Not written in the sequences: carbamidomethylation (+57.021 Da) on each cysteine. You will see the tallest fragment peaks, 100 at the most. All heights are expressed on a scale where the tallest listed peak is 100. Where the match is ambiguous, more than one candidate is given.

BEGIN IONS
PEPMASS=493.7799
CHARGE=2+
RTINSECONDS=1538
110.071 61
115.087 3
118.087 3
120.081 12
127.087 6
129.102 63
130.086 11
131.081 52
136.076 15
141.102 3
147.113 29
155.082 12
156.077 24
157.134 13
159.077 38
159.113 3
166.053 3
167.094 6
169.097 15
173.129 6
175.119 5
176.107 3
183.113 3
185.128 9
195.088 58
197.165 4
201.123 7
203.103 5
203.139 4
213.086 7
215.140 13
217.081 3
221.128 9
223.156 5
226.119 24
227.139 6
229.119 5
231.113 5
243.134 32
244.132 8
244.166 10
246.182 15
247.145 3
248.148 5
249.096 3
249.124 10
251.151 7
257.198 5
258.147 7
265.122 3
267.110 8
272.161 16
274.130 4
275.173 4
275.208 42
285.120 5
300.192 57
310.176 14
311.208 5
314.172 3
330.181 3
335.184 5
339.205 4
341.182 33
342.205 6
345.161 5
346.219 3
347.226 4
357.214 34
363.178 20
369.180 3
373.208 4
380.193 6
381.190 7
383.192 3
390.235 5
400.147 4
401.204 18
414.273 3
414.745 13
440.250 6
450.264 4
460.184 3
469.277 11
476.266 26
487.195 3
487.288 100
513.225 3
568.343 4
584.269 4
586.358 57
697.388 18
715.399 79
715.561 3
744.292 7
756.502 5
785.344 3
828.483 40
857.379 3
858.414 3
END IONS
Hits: {"SAIEVPDKK": "99%"}
Mods: none
Monoisotopic mass: 985.5444 Da
Explained intensity: 55%
Bonds covered: 8 of 8
Taxon: Danio rerio
Peptide ends: one end was not made by the enzyme
Fragment matches: 487.288 = y(4); 715.399 = y(6); 129.102 = y(1)-18; 586.358 = y(5); 131.081 = a(2); 275.208 = y(2); 828.483 = y(7); 159.077 = b(2); 341.182 = internal PDK; 243.134 = internal IE; 147.113 = y(1); 697.388 = y(6)-18; 401.204 = b(4); 272.161 = b(3); 215.140 = internal IE-28; 157.134 = internal AI-28; 414.745 = y(7)(2+); 130.086 = y(1)-17; 469.277 = y(4)-18; 244.166 = a(3); 185.128 = internal AI; 213.086 = internal PD; 201.123 = internal EV-28; 342.205 = internal IEV; 440.250 = internal VPDK; 390.235 = y(3); 257.198 = y(2)-18; 229.119 = internal EV; 568.343 = y(5)-18; 450.264 = y(8)(2+); 373.208 = y(3)-17; 383.192 = b(4)-18; 314.172 = internal AIE

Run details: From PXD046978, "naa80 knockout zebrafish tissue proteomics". This sample is of Danio rerio origin. The proteins had been digested by trypsin. Fragmentation was carried out by HCD, with Orbitrap Exploris 480 as the instrument.